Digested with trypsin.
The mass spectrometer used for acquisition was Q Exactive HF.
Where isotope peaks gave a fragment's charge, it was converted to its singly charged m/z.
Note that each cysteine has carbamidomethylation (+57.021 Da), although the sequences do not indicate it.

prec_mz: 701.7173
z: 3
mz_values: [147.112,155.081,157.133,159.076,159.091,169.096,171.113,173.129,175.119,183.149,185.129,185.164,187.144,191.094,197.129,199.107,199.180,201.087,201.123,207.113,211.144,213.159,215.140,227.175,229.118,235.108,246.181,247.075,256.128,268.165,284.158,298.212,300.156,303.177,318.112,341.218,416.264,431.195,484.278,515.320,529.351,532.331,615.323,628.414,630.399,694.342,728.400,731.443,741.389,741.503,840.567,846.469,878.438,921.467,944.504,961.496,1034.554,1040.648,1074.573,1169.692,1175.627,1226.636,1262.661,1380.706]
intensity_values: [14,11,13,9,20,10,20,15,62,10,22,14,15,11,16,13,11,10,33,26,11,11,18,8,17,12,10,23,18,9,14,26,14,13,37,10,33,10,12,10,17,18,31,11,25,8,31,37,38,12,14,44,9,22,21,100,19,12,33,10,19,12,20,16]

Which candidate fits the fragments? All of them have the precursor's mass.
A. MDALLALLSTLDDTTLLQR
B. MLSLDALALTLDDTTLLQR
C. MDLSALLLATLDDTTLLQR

Candidate A: MDALLALLSTLDDTTLLQR.

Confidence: 99%
Ions assigned:
157.133 AL-CO internal
173.129 LS-CO internal
175.119 y1
185.129 AL internal
187.144 TL-CO internal
197.129 TL-H2O internal
199.180 LL-CO internal
201.123 LS internal
215.140 TL internal
227.175 LL internal
229.118 LD internal
247.075 b2
298.212 ALL internal
300.156 DAL internal
303.177 y2
318.112 b3
416.264 y3
431.195 b4
529.351 y4
615.323 b6
630.399 y5
728.400 b7
731.443 y6
846.469 y7
961.496 y8
1074.573 y9
1175.627 y10
1262.661 y11